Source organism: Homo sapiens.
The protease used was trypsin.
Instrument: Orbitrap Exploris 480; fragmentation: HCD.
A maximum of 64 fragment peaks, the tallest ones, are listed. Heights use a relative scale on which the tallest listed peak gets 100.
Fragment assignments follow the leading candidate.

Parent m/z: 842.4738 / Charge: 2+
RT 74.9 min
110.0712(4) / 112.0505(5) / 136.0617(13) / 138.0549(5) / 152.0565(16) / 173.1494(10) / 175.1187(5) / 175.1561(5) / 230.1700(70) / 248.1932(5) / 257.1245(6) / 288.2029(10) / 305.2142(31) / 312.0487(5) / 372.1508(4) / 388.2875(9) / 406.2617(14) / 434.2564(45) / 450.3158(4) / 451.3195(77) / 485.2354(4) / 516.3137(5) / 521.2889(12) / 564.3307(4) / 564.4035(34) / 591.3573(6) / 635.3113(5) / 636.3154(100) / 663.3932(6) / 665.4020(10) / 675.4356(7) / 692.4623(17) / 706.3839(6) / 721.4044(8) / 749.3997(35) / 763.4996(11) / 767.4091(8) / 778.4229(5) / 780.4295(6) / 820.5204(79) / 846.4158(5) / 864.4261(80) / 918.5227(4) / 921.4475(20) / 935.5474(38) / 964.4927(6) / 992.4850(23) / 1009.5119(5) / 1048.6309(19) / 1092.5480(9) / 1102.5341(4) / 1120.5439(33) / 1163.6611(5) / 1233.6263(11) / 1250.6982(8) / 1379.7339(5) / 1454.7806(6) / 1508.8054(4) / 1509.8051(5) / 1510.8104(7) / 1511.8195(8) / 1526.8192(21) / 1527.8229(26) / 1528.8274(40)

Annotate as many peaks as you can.
451.3195  y1+
564.4035  y2+
692.4623  y3+
763.4996  y4+
820.5204  y5+
935.5474  y6+
1048.6309  y7+
1163.6611  y8+
1250.6982  y9+
434.2564  b1+
521.2889  b2+
636.3154  b3+
749.3997  b4+
864.4261  b5+
921.4475  b6+
992.4850  b7+
1120.5439  b8+
1233.6263  b9+
675.4356  y3-NH3+
918.5227  y6-NH3+
846.4158  b5-H2O+
1102.5341  b8-H2O+
406.2617  a1+
721.4044  a4+
964.4927  a7+
1092.5480  a8+
257.1245  int(GAQ)
372.1508  int(N(+0.98)GAQ)
305.2142  cleaved tag

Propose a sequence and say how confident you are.
(+304.21)-ESDLN(+0.98)GAQIK(+304.21)
Certainty: high, 99%